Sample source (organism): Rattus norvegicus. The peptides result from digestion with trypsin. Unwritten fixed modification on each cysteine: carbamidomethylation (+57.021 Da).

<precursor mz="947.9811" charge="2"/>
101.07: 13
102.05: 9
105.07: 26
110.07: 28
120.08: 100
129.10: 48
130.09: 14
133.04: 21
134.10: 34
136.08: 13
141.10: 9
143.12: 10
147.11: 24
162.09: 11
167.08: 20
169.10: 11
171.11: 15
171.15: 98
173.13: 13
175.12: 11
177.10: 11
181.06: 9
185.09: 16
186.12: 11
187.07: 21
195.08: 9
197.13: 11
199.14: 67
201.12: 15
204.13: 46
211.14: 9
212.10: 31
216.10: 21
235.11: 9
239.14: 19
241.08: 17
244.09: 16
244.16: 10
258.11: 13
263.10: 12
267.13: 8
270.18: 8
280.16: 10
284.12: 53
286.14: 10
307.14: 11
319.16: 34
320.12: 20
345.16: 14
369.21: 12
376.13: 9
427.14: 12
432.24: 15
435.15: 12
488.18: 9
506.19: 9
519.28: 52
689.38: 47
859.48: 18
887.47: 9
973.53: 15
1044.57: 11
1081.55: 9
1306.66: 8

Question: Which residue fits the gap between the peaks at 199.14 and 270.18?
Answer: Peak-to-peak difference 71.04; matches alanine (A), residue mass 71.04.

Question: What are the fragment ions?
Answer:
ion	m/z
y1	147.11
y2	204.13
y3	319.16
y4	432.24
y5	519.28
y7	689.38
y9	859.48
y10	973.53
y11	1044.57
y13	1306.66
b2	199.14
b3	270.18
y1-H2O	129.10
y1-NH3	130.09
y2-H2O	186.12
a2	171.15
int(VA-CO)	143.12
int(VA)	171.11
int(IS-CO)	173.13
int(AD)	187.07
int(IS)	201.12
int(FD-CO)	235.11
int(ADG)	244.09
int(FD)	263.10
int(VAD)	286.14
int(DGF)	320.12
int(DGFD)	435.15
imm. F	120.08

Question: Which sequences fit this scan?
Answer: VVADGFDFANGIGISLDGK
Estimated confidence: firm, 99%

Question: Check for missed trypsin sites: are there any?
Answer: Zero.

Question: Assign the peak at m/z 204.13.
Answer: At m/z 204.13 the ion is y2, which denotes the last 2 residues (GK), charge 1+.

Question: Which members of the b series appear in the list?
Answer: b2 and b3.

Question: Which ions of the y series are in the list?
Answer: y1, y2, y3, y4, y5, y7, y9, y10, y11 and y13.